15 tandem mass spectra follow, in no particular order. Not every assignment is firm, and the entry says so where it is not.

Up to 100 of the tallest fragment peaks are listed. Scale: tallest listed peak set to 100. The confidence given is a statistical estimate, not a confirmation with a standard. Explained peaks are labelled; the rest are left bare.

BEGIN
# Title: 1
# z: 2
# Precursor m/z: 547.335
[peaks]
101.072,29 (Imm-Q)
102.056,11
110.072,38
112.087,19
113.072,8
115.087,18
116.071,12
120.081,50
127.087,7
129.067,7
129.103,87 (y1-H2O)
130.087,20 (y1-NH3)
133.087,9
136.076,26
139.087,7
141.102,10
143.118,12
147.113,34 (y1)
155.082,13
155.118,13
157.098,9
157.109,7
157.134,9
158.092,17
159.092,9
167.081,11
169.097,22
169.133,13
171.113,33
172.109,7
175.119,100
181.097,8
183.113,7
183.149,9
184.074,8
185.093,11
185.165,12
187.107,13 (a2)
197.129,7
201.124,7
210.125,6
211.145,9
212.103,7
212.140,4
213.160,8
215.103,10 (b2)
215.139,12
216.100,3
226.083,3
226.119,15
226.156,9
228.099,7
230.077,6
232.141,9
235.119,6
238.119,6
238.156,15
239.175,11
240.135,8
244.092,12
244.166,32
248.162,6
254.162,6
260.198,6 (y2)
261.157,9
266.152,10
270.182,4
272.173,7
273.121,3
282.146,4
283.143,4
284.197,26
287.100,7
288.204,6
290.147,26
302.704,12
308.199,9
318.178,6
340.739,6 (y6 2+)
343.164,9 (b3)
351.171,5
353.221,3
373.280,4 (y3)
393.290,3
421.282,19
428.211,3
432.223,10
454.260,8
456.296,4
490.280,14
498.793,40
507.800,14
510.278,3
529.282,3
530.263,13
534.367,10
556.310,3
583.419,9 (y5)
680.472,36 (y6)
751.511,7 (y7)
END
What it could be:
1) VDQAPPLLIK: fairly high, 90%
Calculated mass: 1092.6543 Da | Share of listed intensity explained: 20% | Neutral mass: 1092.655 Da

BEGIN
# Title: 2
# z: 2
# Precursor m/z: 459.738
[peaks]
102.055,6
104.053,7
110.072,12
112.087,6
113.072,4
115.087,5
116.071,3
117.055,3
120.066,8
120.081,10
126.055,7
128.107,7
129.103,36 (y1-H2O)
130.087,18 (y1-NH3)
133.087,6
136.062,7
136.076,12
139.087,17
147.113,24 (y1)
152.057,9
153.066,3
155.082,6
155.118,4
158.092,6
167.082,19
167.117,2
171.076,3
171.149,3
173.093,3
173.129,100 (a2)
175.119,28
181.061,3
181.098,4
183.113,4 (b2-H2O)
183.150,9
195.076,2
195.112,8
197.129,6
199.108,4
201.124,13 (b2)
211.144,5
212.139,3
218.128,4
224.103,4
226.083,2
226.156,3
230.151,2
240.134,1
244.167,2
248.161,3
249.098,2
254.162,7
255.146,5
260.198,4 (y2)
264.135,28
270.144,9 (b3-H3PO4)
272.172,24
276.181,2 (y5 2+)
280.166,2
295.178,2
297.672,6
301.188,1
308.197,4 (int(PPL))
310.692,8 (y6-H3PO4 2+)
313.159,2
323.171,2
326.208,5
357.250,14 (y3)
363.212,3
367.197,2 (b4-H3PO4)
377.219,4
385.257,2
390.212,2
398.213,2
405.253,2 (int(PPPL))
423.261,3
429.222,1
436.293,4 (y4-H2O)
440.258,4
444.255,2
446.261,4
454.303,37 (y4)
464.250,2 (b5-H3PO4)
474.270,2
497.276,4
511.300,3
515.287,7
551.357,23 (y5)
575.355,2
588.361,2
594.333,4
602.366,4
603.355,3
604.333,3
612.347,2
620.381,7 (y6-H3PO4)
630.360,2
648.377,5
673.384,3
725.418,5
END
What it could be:
1) SIS(ph)PPPLK: high, 99%
Calculated mass: 917.4623 Da | Share of listed intensity explained: 42% | Neutral mass: 917.461 Da

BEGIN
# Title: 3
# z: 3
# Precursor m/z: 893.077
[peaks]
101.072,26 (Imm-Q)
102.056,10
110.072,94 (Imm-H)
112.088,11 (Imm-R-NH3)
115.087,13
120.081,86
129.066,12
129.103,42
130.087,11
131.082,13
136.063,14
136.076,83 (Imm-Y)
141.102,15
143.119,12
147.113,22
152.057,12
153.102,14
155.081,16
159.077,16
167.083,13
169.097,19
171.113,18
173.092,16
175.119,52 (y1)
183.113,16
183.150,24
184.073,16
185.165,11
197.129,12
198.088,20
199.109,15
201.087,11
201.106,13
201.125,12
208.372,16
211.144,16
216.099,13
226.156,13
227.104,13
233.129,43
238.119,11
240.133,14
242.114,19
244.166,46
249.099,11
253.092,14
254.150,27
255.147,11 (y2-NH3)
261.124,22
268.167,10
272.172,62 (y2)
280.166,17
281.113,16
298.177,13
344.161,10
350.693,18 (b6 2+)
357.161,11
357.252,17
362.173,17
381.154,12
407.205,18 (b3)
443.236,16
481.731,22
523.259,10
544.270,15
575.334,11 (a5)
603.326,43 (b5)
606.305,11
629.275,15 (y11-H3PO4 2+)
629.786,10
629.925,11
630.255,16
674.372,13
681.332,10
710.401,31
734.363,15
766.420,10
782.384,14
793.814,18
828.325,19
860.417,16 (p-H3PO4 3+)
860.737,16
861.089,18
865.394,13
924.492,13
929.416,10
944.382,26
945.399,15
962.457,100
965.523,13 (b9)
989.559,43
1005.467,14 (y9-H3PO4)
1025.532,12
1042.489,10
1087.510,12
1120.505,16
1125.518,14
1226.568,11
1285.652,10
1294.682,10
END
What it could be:
1) SYRPVPPPAQSAAHDTDDYGIS(ph)PR: medium, 80%
2) SYRPVPPPAQSAAHDT(ph)DDYGISPR: very low, 10%
Neutral mass: 2676.209 Da

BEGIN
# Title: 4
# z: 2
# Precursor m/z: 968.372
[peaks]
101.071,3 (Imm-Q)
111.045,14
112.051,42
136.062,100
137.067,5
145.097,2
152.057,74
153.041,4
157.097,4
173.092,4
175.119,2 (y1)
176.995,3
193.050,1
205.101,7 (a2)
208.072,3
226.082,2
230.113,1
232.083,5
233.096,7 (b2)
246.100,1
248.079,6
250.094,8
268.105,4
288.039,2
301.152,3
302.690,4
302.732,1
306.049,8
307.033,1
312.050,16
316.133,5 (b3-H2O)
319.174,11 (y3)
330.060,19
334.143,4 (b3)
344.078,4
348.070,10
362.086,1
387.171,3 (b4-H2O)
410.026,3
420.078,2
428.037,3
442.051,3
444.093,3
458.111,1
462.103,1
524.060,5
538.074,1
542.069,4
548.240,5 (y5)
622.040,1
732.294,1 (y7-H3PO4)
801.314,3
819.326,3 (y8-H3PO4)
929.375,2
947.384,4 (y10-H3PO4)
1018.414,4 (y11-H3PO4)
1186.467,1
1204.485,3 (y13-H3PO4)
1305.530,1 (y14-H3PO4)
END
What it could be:
1) TMTAQTGEAGASS(ph)DNDGSR: medium, 65%
2) TMTAQTGEAGAS(ph)SDNDGSR: very low, 25%
Neutral mass: 1934.729 Da

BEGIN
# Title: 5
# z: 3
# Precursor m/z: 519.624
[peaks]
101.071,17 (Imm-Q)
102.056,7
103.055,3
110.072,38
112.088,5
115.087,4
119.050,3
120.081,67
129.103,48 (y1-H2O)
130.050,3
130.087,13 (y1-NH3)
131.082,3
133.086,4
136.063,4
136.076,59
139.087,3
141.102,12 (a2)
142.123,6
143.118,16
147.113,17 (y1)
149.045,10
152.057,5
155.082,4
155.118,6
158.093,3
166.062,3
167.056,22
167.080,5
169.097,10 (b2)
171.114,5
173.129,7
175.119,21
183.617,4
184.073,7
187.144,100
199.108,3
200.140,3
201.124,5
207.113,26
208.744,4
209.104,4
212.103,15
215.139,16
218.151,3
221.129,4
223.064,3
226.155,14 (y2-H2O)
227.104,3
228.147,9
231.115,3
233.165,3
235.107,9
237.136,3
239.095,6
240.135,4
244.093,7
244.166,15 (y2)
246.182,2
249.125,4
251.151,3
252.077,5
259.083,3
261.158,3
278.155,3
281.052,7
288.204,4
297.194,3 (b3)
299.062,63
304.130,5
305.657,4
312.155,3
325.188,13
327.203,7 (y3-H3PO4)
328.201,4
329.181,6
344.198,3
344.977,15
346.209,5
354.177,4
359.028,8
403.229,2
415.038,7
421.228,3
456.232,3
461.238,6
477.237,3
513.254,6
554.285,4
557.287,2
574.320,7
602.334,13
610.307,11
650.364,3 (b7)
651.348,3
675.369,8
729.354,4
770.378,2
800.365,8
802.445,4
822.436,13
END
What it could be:
1) APKPAANLQIKT(ph)PK: fairly high, 90%
Calculated mass: 1555.8487 Da | Share of listed intensity explained: 16% | Neutral mass: 1555.850 Da

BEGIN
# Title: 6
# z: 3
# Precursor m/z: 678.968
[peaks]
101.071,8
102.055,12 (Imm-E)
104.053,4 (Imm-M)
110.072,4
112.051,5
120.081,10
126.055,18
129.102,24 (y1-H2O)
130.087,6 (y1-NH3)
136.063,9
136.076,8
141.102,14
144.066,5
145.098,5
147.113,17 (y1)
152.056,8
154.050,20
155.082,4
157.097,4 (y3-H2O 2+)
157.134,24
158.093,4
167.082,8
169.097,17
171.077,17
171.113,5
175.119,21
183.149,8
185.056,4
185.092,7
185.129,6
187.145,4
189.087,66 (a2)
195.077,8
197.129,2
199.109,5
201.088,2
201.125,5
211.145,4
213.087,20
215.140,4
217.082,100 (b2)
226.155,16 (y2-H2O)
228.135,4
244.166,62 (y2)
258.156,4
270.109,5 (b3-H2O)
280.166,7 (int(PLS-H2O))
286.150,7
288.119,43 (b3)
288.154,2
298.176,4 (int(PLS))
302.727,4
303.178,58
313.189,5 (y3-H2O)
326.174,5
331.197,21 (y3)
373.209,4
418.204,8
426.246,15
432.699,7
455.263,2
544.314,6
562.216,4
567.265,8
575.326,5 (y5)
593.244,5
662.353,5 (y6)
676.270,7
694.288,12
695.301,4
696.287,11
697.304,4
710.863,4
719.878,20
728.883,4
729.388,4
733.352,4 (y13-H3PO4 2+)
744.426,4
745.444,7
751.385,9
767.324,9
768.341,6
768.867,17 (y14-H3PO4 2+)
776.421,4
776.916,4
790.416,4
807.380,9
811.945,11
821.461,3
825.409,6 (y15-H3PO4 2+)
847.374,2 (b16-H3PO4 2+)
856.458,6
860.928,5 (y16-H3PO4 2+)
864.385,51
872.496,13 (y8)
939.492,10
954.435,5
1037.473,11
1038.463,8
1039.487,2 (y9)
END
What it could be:
1) SEAIAS(ph)SRNS(ph)PLSMLSPK: medium, 65%
2) SEAIASS(ph)RNS(ph)PLSMLSPK: very low, 30%
Neutral mass: 2033.882 Da

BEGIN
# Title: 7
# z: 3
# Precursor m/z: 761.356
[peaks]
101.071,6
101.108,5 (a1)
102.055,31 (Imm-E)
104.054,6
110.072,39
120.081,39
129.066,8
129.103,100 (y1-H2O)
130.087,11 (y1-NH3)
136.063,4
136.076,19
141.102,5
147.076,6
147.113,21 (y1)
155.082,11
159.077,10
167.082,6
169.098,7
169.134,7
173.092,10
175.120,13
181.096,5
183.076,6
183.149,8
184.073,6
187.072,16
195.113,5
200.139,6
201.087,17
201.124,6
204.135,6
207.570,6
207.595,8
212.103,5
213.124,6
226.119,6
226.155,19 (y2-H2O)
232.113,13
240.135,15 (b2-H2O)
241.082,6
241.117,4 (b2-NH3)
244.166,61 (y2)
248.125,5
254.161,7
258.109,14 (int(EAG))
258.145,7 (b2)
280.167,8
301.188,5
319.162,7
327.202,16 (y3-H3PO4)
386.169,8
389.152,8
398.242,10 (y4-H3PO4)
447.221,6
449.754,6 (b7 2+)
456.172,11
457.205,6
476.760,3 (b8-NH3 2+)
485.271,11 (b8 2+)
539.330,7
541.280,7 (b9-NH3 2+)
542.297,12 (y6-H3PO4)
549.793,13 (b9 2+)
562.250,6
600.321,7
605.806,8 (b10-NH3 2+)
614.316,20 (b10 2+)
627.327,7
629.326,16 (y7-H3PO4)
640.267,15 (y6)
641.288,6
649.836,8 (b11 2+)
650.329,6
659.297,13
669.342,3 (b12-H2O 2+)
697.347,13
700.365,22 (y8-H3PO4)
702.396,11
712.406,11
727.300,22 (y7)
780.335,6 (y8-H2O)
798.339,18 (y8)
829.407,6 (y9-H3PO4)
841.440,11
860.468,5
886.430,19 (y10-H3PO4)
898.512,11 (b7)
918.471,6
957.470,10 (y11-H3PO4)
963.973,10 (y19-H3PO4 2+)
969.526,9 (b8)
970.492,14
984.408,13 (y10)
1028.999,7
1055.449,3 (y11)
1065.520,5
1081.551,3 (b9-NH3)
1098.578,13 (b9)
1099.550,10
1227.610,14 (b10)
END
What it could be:
1) KEIERLEAEEAGEASGSAT(ph)PK: high, 98%
Calculated mass: 2281.0475 Da | Share of listed intensity explained: 53% | Neutral mass: 2281.046 Da

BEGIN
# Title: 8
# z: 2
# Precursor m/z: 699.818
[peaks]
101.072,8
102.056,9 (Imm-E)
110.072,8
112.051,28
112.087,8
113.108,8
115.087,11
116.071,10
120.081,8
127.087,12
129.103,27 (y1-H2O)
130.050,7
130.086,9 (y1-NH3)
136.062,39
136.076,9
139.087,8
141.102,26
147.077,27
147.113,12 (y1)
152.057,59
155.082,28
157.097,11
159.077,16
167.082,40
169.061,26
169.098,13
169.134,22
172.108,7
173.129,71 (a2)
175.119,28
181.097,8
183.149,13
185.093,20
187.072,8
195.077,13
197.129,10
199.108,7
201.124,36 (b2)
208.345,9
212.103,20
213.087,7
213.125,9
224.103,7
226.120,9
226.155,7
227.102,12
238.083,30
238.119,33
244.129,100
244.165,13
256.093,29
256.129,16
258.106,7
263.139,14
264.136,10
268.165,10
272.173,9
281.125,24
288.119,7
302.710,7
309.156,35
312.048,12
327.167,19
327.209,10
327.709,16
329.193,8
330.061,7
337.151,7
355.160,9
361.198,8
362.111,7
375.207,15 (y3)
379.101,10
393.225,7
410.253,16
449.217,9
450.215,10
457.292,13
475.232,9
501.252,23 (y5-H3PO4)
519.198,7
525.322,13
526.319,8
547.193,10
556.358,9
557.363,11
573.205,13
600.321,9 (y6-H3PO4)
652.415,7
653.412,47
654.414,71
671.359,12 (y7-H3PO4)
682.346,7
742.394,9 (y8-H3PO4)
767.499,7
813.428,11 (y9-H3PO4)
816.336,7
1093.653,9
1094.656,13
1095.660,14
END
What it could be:
1) SLTGEAAAVGS(ph)PMK: fairly high, 90%
Calculated mass: 1397.6262 Da | Share of listed intensity explained: 15% | Neutral mass: 1397.621 Da

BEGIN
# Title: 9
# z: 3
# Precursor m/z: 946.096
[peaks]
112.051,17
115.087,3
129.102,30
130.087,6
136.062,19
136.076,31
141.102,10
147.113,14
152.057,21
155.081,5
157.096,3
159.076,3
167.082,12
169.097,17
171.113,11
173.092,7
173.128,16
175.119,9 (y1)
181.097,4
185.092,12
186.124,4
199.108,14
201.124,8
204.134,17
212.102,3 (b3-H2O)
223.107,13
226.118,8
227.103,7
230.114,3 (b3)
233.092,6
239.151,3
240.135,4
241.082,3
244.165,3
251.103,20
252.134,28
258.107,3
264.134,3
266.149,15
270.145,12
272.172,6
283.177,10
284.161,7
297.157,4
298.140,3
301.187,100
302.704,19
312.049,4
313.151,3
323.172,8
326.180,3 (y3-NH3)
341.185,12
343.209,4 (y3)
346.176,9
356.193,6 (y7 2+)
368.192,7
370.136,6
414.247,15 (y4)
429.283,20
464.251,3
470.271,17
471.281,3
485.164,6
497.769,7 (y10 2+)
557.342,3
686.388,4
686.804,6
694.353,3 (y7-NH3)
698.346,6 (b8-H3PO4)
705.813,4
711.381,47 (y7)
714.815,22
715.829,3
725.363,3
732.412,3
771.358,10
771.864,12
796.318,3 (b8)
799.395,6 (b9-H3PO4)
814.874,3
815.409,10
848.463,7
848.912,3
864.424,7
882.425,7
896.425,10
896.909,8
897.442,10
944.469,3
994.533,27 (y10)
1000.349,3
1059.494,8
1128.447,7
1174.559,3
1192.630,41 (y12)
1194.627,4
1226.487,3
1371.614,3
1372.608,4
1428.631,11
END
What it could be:
1) AGTGDS(ph)KVTT(ph)PEPATAPTPSVPAEAPAR: low, 45%
2) AGTGDS(ph)KVTTPEPAT(ph)APTPSVPAEAPAR: very low, 10%
3) AGTGDSKVT(ph)T(ph)PEPATAPTPSVPAEAPAR: very low, 10%
4) AGTGDSKVTT(ph)PEPAT(ph)APTPSVPAEAPAR: very low, 10%
5) anything else: very low, 25%
Neutral mass: 2835.266 Da

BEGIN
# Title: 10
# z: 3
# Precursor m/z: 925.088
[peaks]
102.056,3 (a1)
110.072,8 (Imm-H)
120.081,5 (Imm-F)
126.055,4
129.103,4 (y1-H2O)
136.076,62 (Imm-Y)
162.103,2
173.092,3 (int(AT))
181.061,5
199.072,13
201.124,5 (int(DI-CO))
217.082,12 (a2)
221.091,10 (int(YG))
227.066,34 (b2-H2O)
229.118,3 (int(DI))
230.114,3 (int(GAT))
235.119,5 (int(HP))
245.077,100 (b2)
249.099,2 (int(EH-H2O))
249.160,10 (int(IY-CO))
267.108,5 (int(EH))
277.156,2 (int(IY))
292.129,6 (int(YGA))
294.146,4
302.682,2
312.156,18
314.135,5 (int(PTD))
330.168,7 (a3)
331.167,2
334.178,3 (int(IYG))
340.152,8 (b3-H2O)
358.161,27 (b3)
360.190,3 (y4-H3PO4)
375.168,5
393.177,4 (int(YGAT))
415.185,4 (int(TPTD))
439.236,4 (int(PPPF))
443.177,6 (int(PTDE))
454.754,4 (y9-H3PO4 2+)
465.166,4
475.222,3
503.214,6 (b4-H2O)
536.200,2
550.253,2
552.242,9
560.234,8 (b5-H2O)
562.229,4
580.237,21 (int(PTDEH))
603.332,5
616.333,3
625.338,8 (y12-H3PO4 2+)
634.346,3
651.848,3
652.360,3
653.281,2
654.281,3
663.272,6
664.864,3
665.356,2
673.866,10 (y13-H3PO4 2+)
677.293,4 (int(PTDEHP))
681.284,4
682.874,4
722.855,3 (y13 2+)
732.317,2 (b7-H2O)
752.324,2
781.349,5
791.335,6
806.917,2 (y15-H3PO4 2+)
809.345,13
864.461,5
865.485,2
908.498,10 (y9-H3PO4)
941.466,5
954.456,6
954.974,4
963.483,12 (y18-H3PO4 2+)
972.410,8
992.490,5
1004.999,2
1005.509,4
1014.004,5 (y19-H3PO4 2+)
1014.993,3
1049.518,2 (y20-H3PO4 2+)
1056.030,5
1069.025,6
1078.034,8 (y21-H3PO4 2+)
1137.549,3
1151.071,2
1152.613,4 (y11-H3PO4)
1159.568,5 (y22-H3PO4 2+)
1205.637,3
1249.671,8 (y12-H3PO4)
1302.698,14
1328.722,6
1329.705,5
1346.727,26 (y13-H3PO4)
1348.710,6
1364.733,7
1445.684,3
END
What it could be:
1) EDIYGATPTDEHPPPFPPRPTS(ph)SGK: low, 45%
2) EDIYGATPTDEHPPPFPPRPTSS(ph)GK: low, 40%
3) EDIYGATPTDEHPPPFPPRPT(ph)SSGK: very low, 15%
Neutral mass: 2772.242 Da

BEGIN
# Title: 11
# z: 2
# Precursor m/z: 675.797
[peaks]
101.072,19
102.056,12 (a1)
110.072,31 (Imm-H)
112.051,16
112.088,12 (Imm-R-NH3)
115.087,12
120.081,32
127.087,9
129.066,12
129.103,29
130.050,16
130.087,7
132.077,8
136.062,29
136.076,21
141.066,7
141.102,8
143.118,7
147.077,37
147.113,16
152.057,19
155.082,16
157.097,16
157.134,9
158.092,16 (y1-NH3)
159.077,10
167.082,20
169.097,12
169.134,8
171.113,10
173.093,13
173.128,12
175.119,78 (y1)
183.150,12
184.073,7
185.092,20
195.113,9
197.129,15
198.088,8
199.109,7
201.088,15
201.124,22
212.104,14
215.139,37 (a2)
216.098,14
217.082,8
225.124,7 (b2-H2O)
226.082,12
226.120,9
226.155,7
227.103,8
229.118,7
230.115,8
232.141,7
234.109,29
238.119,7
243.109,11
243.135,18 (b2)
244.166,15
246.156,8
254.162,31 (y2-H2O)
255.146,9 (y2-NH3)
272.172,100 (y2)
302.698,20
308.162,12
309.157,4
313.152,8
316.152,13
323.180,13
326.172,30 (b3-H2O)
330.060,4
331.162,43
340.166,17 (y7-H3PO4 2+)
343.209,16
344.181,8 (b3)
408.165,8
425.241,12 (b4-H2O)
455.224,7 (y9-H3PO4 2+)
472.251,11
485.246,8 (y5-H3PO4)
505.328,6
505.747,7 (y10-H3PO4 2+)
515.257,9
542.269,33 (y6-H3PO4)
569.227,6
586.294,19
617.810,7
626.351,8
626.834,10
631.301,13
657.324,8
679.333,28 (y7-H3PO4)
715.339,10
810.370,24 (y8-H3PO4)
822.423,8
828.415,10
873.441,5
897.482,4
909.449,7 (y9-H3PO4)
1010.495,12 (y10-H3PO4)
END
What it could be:
1) EITVMHGSGS(ph)PR: fairly high, 85%
2) EITVMHGS(ph)GSPR: very low, 10%
Calculated mass: 1349.5799 Da | Share of listed intensity explained: 36% | Neutral mass: 1349.579 Da

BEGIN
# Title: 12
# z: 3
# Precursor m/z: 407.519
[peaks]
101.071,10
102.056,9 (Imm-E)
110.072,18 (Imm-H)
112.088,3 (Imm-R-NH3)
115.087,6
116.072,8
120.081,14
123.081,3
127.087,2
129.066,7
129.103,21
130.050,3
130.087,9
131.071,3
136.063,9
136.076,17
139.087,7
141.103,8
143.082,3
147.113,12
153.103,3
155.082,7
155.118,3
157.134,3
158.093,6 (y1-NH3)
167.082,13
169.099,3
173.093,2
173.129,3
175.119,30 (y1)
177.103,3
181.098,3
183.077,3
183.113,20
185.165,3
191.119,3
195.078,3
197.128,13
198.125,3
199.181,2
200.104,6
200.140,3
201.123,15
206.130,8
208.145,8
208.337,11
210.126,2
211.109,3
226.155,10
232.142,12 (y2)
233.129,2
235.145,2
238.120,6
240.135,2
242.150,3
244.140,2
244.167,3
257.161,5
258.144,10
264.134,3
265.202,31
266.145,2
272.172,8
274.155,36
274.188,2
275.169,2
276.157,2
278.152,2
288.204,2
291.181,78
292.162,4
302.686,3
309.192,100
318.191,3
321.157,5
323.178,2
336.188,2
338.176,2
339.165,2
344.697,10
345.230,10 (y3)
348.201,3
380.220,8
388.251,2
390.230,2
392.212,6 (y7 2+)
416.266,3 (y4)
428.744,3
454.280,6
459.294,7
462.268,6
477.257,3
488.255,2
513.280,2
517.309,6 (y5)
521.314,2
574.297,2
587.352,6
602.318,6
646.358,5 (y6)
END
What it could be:
1) NGS(ph)VHETALGR: fairly high, 90%
Calculated mass: 1219.5347 Da | Share of listed intensity explained: 14% | Neutral mass: 1219.535 Da

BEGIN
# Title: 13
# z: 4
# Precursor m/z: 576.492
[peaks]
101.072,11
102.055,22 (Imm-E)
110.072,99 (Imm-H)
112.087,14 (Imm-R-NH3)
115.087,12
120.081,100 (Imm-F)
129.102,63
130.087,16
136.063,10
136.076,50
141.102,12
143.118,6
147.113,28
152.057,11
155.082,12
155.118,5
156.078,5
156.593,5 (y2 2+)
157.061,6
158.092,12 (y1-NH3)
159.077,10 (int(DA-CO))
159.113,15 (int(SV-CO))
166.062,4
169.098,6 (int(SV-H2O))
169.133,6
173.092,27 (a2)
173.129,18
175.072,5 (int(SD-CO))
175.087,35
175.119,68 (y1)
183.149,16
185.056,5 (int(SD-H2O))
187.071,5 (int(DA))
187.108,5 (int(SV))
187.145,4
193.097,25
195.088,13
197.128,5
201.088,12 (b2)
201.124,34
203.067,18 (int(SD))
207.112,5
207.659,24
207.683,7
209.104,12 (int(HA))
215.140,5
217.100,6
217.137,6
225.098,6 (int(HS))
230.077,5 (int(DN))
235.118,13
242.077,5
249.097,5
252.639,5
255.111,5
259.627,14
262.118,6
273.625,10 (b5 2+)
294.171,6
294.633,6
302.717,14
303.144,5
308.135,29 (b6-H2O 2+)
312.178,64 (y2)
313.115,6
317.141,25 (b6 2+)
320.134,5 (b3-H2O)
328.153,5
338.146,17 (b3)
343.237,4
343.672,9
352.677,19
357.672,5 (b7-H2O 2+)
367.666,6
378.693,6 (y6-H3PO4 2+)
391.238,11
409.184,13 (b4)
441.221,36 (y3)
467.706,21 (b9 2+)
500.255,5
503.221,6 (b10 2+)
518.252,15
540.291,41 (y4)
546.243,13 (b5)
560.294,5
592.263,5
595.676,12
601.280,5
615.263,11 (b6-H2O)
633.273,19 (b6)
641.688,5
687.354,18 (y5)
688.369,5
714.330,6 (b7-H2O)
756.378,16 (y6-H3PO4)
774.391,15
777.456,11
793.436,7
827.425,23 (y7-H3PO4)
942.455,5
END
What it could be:
1) AEHAHSVSDAGSDNAS(ph)FVEHR: low, 55%
2) AEHAHSVSDAGS(ph)DNASFVEHR: low, 40%
Neutral mass: 2301.939 Da

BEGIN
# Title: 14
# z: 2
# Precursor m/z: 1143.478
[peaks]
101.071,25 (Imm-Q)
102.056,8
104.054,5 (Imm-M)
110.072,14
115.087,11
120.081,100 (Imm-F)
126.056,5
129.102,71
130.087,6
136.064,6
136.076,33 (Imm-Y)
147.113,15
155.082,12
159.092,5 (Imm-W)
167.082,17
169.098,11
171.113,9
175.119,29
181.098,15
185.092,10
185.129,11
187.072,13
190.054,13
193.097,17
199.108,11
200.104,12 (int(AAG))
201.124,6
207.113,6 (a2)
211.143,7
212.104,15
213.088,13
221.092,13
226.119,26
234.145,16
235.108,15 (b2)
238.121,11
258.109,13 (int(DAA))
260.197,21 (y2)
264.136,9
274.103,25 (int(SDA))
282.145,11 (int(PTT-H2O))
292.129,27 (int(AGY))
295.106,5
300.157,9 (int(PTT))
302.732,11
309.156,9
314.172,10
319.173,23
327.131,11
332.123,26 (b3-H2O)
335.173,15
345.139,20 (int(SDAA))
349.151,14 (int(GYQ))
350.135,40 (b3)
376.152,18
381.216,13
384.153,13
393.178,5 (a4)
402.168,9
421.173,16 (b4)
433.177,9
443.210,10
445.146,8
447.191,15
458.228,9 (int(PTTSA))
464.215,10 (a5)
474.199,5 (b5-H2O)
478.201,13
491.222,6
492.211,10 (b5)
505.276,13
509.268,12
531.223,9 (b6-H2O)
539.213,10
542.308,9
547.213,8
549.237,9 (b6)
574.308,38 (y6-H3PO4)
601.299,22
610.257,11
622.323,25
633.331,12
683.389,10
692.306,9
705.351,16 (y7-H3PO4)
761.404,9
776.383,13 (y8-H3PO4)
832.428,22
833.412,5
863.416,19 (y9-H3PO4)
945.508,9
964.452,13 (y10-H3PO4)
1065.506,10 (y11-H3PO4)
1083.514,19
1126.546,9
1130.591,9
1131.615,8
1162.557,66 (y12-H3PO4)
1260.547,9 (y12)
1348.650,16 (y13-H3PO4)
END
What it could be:
1) FSDAAGYQWPTTSAMGS(ph)GMKL: fairly high, 90%
Calculated mass: 2284.9534 Da | Share of listed intensity explained: 45% | Neutral mass: 2284.941 Da

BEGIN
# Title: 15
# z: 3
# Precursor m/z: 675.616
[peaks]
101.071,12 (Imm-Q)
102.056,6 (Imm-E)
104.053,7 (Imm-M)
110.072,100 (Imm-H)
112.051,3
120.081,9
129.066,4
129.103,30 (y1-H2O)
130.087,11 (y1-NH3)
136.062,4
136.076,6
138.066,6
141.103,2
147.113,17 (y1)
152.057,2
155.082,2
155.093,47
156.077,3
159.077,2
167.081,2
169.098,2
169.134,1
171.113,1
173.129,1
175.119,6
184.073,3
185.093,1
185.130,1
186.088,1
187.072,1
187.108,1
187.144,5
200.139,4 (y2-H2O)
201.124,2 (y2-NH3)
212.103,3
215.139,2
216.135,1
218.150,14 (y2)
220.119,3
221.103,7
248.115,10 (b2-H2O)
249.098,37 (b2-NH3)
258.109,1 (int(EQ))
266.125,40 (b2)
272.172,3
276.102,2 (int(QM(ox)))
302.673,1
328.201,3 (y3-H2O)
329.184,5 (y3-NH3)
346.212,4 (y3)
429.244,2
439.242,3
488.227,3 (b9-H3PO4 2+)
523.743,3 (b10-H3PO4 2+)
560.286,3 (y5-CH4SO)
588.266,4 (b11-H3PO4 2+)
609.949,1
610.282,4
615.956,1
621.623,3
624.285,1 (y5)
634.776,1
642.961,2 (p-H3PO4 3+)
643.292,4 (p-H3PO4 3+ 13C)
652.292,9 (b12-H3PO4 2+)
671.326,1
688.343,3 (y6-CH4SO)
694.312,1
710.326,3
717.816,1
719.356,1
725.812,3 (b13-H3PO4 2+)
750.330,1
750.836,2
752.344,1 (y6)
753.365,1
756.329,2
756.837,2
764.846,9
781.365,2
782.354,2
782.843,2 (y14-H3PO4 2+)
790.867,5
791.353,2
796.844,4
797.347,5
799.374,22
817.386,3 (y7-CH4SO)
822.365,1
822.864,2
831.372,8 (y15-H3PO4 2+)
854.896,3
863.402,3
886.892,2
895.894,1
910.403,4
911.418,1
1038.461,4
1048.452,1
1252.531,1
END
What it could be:
1) HQPS(ph)RGSNEAEQM(ox)MQAK: medium, 65%
2) HQPS(ph)RGSNEAEQMM(ox)QAK: very low, 15%
3) HQPSRGS(ph)NEAEQMM(ox)QAK: very low, 15%
Neutral mass: 2023.826 Da

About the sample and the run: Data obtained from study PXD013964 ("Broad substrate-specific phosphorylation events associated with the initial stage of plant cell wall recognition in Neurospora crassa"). Derived from Neurospora crassa. Digestion protease: trypsin. Spectrometer: Q Exactive.